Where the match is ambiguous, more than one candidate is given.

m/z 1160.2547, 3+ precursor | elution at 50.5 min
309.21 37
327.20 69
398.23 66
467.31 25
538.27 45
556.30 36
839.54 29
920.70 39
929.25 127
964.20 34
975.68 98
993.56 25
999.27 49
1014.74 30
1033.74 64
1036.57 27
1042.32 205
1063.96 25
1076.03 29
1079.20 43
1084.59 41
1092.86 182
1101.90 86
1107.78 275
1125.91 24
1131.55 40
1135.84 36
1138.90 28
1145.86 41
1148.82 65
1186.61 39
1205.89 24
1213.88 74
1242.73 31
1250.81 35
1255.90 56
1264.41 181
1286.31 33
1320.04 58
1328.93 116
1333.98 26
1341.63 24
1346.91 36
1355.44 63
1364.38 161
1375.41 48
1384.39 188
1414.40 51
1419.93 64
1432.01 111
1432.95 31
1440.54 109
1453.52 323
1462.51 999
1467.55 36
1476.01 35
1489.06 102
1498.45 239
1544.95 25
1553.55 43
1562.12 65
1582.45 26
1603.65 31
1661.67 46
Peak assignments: 839.54 -> y8+, 929.25 -> y17++, 993.56 -> y18++, 1042.32 -> y19++, 1092.86 -> y20++, 1213.88 -> y22++, 1264.41 -> y23++, 1328.93 -> y24++, 1364.38 -> y25++, 1462.51 -> y27++, 1562.12 -> y29++, 1107.78 -> y31+++, 556.30 -> b6+, 1242.73 -> b24++, 1453.52 -> y27-H2O++, 467.31 -> b5-H2O+, 538.27 -> b6-H2O+, 1036.57 -> b11-NH3+, 1489.06 -> y28-H2O++ or y28-NH3++
Assignment: SAPTQAPVAETIETPEPVQSGMVYRPPGAREGR (0.90)
Formula: C149H240N44O50S; Monoisotopic mass: 3477.7311 Da; Explained intensity: 56%; Cleavages seen: 13 of 32; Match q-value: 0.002; Taxon: Pogona vitticeps; Measured neutral mass: 3477.742 Da

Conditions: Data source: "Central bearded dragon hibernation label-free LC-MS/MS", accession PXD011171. Origin (species): Pogona vitticeps. Protein digestion was performed with trypsin. Spectra from Orbitrap Fusion Lumos. Fragment masses are of low resolution, good to about 0.5 m/z.